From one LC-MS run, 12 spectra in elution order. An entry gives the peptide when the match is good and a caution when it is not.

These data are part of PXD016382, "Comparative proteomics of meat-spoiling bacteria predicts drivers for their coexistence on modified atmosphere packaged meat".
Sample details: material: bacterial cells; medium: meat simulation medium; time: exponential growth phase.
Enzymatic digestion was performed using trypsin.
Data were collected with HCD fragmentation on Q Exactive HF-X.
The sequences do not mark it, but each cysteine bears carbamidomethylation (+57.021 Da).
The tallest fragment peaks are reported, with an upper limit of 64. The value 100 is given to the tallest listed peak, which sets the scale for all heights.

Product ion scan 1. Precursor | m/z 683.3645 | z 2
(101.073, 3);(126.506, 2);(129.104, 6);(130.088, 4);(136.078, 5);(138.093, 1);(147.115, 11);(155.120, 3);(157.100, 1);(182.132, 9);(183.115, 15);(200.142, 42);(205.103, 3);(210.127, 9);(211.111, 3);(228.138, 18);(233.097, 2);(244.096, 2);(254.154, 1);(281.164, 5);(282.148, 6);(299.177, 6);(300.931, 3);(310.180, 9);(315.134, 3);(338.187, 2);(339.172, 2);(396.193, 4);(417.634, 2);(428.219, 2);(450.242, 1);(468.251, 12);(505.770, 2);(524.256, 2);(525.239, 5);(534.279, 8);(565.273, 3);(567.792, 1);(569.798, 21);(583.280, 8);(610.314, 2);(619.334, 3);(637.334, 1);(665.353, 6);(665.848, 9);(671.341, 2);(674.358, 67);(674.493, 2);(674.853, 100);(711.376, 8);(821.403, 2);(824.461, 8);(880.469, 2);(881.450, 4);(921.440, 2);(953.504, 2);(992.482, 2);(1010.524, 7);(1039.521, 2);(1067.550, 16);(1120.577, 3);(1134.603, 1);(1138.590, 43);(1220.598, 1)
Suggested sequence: QVAGGELKDGTYK [99%]
Monoisotopic mass: 1364.6936 Da | Intensity explained: 87% | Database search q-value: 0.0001 | Protein: Extracellular electron transfer flavoprotein PplA (pplA, A0AAW9K6Z1)
Assigned peaks: 101.073 a1, 129.104 y1-H2O, 130.088 y1-NH3, 136.078 Y immonium, 147.115 y1, 200.142 a2, 210.127 b2-H2O, 211.111 b2-NH3, 228.138 b2, 244.096 int. GGE, 281.164 b3-H2O, 282.148 b3-NH3, 299.177 b3, 310.180 y2, 315.134 int. AGGE, 338.187 b4-H2O, 339.172 b4-NH3, 396.193 b5-NH3, 450.242 y4-H2O, 468.251 y4, 505.770 y9++, 524.256 b6-H2O, 525.239 b6-NH3, 534.279 y10++, 565.273 y5-H2O, 569.798 y11++, 583.280 y5, 610.314 b12++, 619.334 y12++, 637.334 b7-H2O, 674.358 p-H2O++, 674.853 p-NH3++, 711.376 y6, 824.461 y7, 880.469 b9-H2O, 881.450 b9-NH3, 953.504 y8, 1010.524 y9, 1039.521 b11-NH3, 1067.550 y10, 1120.577 y11-H2O, 1138.590 y11

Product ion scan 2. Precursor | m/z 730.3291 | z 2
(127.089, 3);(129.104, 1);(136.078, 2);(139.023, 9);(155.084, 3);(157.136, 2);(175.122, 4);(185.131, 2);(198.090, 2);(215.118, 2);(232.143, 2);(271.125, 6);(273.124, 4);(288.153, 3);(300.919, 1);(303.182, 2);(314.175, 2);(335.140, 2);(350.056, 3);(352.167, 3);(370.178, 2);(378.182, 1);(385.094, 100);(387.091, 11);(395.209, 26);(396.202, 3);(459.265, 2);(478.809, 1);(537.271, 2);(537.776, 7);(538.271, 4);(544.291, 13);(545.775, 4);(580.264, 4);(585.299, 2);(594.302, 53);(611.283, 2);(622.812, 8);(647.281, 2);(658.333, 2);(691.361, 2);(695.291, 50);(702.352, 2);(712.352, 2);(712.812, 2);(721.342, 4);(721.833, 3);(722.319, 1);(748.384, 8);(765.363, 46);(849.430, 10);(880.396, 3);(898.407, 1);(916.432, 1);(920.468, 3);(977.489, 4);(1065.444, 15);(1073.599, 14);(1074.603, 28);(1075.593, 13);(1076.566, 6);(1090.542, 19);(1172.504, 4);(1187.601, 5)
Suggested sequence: MRYEDPTGDYGR [99%]
Monoisotopic mass: 1458.6198 Da | Intensity explained: 30% | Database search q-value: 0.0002
Assigned peaks: 136.078 Y immonium, 175.122 y1, 215.118 y2-NH3, 232.143 y2, 271.125 b2-NH3, 288.153 b2, 378.182 y3-NH3, 395.209 y3, 580.264 b4, 695.291 b5, 765.363 y7, 880.396 y8, 1065.444 b9, 1172.504 y10

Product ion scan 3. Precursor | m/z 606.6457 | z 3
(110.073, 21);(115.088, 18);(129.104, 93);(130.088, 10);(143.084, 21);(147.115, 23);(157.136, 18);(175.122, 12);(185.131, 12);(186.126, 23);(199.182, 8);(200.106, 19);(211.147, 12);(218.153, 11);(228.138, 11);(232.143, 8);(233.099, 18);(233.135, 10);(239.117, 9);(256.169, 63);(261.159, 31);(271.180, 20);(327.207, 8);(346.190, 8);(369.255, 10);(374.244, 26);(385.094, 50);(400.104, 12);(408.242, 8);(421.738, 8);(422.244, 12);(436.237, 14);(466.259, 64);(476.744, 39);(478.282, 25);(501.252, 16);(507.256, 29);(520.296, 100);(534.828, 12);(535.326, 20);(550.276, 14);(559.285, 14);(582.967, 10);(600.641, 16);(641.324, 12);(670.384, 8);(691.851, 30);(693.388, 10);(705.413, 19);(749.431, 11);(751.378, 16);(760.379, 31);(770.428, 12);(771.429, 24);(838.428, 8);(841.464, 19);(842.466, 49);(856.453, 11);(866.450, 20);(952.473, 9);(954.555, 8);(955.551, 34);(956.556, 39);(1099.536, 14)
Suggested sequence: AAGVHTTLDSCGKPFTR [99%]
Monoisotopic mass: 1816.8890 Da | Intensity explained: 33% | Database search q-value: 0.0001
Assigned peaks: 110.073 H immonium, 115.088 a2, 143.084 b2, 175.122 y1, 200.106 b3, 228.138 int. AGV, 408.242 a5, 436.237 b5, 476.744 y8++, 520.296 y4, 559.285 y15+++, 582.967 y16+++, 600.641 p-H2O+++, 641.324 y11++, 691.851 y12++, 705.413 y6, 751.378 y13-H2O++, 760.379 y13++, 838.428 y15++, 866.450 b9, 952.473 y8
Likely also present: AAILATNHSLAK [z=2] - 147.115 y1, 218.153 y2, 256.169 b3, 369.255 b4, 770.428 y7, 841.464 y8, 954.555 y9

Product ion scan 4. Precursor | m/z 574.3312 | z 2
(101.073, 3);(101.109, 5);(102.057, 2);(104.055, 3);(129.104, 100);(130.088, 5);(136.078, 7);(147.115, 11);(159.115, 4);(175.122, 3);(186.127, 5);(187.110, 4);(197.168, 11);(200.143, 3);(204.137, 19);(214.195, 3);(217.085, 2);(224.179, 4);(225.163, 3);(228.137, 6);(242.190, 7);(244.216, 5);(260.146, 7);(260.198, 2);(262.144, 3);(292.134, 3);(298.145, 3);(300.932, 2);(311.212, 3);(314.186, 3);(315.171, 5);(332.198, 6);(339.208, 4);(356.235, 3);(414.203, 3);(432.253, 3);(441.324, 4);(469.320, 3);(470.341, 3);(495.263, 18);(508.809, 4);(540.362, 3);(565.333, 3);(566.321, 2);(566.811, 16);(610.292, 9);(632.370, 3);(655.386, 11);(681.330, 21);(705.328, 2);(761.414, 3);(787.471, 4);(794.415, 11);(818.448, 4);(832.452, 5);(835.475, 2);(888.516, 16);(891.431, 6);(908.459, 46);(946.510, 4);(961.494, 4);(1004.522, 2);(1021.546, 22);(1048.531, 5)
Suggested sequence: MKTTESPLLK [90%]
Monoisotopic mass: 1146.6318 Da | Intensity explained: 33% | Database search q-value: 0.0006
Assigned peaks: 101.109 K immonium, 102.057 E immonium, 104.055 M immonium, 129.104 y1-H2O, 130.088 y1-NH3, 147.115 y1, 260.146 b2, 260.198 y2, 470.341 y4, 508.809 y9++, 565.333 p-H2O++, 787.471 y7, 888.516 y8
Likely also present: KINLADYQGK [z=2] - 204.137 y2, 242.190 b2, 332.198 y3, 356.235 b3, 469.320 b4, 495.263 y4, 610.292 y5, 655.386 b6, 681.330 y6, 794.415 y7, 818.448 b7, 908.459 y8, 946.510 b8, 1021.546 y9

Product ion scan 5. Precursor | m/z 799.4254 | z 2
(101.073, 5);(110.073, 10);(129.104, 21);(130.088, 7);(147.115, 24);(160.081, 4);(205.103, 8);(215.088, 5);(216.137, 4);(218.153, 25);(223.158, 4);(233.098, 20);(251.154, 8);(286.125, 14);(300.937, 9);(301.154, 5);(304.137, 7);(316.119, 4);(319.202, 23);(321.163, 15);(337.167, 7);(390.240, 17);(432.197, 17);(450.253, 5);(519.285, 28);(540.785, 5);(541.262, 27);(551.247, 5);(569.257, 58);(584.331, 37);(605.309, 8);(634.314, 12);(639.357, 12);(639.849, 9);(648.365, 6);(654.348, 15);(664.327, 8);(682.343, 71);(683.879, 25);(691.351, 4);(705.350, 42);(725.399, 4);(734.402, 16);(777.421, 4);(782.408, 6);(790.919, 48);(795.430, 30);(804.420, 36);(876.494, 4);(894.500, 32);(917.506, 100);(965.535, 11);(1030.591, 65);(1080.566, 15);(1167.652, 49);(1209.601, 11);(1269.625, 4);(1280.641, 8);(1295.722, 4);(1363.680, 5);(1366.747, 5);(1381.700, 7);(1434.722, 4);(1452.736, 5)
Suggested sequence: SKLYSVSDCQAIVK [40%]; alternatively anything else [60%]
Assigned peaks: 129.104 y1-H2O, 130.088 y1-NH3, 147.115 y1, 216.137 b2, 790.919 p-NH3++, 1269.625 y11, 1434.722 b13-NH3

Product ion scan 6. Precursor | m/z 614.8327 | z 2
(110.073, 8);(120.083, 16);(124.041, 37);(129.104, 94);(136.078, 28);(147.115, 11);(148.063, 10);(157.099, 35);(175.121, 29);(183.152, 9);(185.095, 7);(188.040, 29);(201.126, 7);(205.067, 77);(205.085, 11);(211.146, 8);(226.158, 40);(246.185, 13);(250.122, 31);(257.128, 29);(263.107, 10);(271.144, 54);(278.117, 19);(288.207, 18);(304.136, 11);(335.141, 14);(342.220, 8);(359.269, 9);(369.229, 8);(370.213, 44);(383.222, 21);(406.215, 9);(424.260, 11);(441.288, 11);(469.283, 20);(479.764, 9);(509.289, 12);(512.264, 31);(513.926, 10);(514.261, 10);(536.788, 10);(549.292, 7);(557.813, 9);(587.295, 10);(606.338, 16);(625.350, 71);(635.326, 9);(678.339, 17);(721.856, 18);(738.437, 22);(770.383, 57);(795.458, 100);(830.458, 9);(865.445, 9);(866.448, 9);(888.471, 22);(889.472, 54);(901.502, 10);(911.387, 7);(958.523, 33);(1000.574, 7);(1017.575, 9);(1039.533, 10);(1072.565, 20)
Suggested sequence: GVNYGIIEAHR [99%]
Monoisotopic mass: 1227.6360 Da | Intensity explained: 42% | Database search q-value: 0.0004 | Protein: Carbohydrate deacetylase (chbG, A0AAW9JZV3)
Assigned peaks: 110.073 H immonium, 129.104 a2, 136.078 Y immonium, 157.099 b2, 175.121 y1, 271.144 b3, 335.141 int. NYG, 383.222 y3, 479.764 y8++, 512.264 y4, 536.788 y9++, 587.295 b6-NH3, 625.350 y5, 738.437 y6, 795.458 y7, 958.523 y8, 1072.565 y9

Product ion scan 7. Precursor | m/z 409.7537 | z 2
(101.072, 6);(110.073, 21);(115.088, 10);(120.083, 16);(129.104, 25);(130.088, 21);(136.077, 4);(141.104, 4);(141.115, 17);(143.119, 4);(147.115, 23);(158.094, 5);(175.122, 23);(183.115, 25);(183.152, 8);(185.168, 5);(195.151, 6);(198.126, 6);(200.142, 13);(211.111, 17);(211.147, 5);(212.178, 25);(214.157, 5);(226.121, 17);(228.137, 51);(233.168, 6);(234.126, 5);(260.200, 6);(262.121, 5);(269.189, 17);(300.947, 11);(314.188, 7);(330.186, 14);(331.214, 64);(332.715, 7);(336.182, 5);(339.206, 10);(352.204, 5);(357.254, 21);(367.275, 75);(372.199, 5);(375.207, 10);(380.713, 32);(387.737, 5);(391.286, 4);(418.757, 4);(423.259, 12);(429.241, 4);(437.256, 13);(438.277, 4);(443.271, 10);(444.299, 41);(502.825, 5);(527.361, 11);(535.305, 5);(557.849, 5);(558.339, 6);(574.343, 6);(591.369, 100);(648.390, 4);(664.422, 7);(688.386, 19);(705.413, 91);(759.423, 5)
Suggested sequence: INFLGVR [99%]
Monoisotopic mass: 817.4810 Da | Intensity explained: 46% | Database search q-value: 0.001
Assigned peaks: 120.083 F immonium, 158.094 y1-NH3, 175.122 y1, 200.142 a2, 211.111 b2-NH3, 228.137 b2, 234.126 int. NF-CO, 262.121 int. NF, 314.188 y3-NH3, 331.214 y3, 375.207 b3, 444.299 y4, 574.343 y5-NH3, 591.369 y5, 688.386 y6-NH3, 705.413 y6

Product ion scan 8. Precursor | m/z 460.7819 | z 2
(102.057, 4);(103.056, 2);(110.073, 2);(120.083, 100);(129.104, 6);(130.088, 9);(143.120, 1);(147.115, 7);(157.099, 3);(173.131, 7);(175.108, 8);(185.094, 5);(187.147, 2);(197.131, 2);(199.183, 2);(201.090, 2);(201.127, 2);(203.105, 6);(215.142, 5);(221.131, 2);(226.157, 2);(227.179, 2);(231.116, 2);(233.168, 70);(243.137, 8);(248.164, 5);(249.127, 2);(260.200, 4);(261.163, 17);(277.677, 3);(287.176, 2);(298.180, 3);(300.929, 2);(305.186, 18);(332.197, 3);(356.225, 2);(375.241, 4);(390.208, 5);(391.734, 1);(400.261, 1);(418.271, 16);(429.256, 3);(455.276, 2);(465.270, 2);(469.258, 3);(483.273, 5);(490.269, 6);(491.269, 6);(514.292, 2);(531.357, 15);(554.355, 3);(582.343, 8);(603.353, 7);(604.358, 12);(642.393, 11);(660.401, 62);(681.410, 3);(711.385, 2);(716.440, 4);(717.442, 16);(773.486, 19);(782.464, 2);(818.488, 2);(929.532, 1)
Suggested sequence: FLEIIGTK [99%]
Monoisotopic mass: 919.5379 Da | Intensity explained: 71% | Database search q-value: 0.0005 | Protein: Adenylosuccinate lyase (purB, A0AAW9K0A9)
Assigned peaks: 102.057 E immonium, 120.083 F immonium, 129.104 y1-H2O, 130.088 y1-NH3, 147.115 y1, 199.183 int. II-CO, 201.127 y4-NH3++, 215.142 int. LE-CO, 227.179 int. II, 233.168 a2, 243.137 int. LE, 248.164 y2, 261.163 b2, 287.176 y3-H2O, 305.186 y3, 356.225 int. LEI, 390.208 b3, 400.261 y4-H2O, 418.271 y4, 531.357 y5, 642.393 y6-H2O, 660.401 y6, 773.486 y7
Likely also present: TGRPAVETVFTVLHAGGK [z=4] - 332.197 y4, 469.258 y5, 483.273 b5, 582.343 b6, 681.410 y7, 711.385 b7, 782.464 y8, 929.532 y9

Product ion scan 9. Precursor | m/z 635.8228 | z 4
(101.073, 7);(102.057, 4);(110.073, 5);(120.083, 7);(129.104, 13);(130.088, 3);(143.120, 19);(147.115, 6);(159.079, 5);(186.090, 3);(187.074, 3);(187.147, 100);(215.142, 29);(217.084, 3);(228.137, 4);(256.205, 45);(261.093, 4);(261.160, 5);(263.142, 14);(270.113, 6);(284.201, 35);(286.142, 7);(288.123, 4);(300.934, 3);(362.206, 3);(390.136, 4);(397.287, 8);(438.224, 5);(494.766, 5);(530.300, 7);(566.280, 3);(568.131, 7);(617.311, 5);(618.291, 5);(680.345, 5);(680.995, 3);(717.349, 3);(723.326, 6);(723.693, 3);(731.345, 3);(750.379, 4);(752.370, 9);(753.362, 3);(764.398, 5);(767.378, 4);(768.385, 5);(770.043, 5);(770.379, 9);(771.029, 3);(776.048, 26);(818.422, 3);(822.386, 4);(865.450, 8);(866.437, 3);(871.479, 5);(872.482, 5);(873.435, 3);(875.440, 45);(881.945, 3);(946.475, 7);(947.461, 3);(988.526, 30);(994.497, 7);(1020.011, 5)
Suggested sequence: TLASEFEQVKEFHETFSPATNK [99%]
Monoisotopic mass: 2539.2231 Da | Intensity explained: 48% | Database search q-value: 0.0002 | Protein: HAD family hydrolase (RAK27_16435, A0AAW9K8W1)
Assigned peaks: 101.073 Q immonium, 102.057 E immonium, 110.073 H immonium, 120.083 F immonium, 129.104 y1-H2O, 130.088 y1-NH3, 147.115 y1, 159.079 int. AS, 187.147 a2, 215.142 b2, 217.084 int. SE, 228.137 int. QV, 261.160 y2, 270.113 int. ASE-H2O, 288.123 int. ASE, 362.206 y3, 530.300 y5, 566.280 y10++, 680.345 y17+++, 752.370 y19+++, 764.398 y7, 768.385 y13++, 776.048 y20+++, 865.450 y8, 873.435 y15-NH3++, 881.945 y15++, 946.475 y16++, 994.497 y9, 1020.011 y17++

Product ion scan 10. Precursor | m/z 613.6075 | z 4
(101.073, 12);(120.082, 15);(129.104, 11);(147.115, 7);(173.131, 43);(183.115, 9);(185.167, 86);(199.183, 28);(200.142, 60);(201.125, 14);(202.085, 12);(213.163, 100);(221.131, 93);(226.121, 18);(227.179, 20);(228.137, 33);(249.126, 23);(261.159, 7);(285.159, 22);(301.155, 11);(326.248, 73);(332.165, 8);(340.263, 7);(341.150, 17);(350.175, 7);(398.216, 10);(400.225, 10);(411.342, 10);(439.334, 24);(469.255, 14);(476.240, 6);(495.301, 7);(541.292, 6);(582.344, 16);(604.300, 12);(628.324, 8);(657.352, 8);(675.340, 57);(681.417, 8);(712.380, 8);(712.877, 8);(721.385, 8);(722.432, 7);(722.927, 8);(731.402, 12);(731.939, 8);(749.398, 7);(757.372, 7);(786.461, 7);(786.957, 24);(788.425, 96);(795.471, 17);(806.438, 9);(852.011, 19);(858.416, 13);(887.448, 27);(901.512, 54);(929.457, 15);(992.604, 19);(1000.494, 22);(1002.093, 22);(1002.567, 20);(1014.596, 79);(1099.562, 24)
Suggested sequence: TFTVSNVIQQVNKPTLVIAHNK [99%]
Monoisotopic mass: 2450.3645 Da | Intensity explained: 31% | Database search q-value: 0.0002 | Protein: UvrABC system protein B (uvrB, A0AAW9JXL0)
Assigned peaks: 101.073 Q immonium, 120.082 F immonium, 129.104 y1-H2O, 147.115 y1, 221.131 a2, 249.126 b2, 261.159 y2, 301.155 int. VSN, 326.248 int. LVI, 332.165 b3-H2O, 350.175 b3, 398.216 y3, 400.225 int. VSNV, 469.255 y4, 582.344 y5, 681.417 y6, 722.432 y13-H2O++, 722.927 y13-NH3++, 749.398 b7, 786.461 y14-H2O++, 786.957 y14-NH3++, 795.471 y14++, 852.011 y15++, 992.604 y9, 1002.093 y18++
Likely also present: NLGIQTIVAATESGHTAR [z=3] - 228.137 b2, 285.159 b3, 541.292 y5, 628.324 y6, 757.372 y7, 858.416 y8, 929.457 y9, 1000.494 y10, 1099.562 y11

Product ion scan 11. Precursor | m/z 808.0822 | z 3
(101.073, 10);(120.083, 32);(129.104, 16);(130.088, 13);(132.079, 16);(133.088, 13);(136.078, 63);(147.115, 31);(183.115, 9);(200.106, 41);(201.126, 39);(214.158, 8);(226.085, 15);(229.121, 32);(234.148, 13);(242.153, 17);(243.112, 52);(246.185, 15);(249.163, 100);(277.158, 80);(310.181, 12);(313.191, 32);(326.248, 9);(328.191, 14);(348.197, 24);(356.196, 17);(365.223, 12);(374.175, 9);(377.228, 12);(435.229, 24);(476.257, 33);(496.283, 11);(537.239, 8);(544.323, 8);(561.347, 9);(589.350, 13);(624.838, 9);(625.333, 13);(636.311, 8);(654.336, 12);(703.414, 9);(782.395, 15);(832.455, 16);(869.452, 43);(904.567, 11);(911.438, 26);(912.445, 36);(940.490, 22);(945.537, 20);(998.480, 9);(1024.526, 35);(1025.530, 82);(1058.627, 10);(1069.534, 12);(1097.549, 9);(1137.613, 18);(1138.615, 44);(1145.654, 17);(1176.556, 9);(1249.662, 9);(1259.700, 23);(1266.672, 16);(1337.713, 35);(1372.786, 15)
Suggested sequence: EVVVNATHELNFEAPFEYVSK [90%]
Monoisotopic mass: 2421.1852 Da | Intensity explained: 32% | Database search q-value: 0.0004 | Protein: UDP-N-acetylglucosamine 1-carboxyvinyltransferase (murA, A0AAW9JLJ6)
Assigned peaks: 120.083 F immonium, 129.104 y1-H2O, 130.088 y1-NH3, 136.078 Y immonium, 147.115 y1, 201.126 a2, 229.121 b2, 234.148 y2, 310.181 b3-H2O, 313.191 int. VVN, 328.191 b3, 374.175 int. PFE, 435.229 y7++, 496.283 y4, 537.239 int. PFEY, 625.333 y5, 636.311 int. PFEYV, 869.452 y7, 940.490 y8, 998.480 y17++, 1069.534 y9, 1097.549 y19++
Likely also present: YLAQILEQNYMVK [z=2] - 246.185 y2, 277.158 b2, 348.197 b3, 377.228 y3, 476.257 b4, 654.336 y5, 782.395 y6, 911.438 y7, 1024.526 y8, 1137.613 y9

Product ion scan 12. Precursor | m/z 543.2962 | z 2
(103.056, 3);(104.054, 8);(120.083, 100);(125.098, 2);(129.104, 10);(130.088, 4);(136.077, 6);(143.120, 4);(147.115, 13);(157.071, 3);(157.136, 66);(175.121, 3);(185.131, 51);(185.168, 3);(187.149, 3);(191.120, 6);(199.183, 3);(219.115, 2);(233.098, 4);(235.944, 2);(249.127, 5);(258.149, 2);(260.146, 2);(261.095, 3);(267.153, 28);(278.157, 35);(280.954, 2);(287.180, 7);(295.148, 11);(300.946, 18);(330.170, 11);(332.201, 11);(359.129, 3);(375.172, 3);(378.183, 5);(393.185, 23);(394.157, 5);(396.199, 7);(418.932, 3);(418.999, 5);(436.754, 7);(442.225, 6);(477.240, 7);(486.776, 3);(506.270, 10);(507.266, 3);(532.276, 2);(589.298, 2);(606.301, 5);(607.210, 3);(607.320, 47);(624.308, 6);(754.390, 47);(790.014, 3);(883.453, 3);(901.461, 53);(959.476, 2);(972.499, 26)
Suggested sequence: LAFFTIDMK [99%]
Monoisotopic mass: 1084.5627 Da | Intensity explained: 84% | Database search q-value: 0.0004
Assigned peaks: 104.054 M immonium, 120.083 F immonium, 129.104 y1-H2O, 130.088 y1-NH3, 147.115 y1, 157.136 a2, 185.131 b2, 191.120 int. AF-CO, 219.115 int. AF, 249.127 int. FT, 260.146 y2-H2O, 267.153 int. FF-CO, 278.157 y2, 295.148 int. FF, 330.170 int. TID, 332.201 b3, 375.172 y3-H2O, 378.183 int. FFT-H2O, 393.185 y3, 396.199 int. FFT, 442.225 y7-H2O++, 477.240 int. FTID, 506.270 y4, 607.320 y5, 754.390 y6, 883.453 y7-H2O, 901.461 y7, 972.499 y8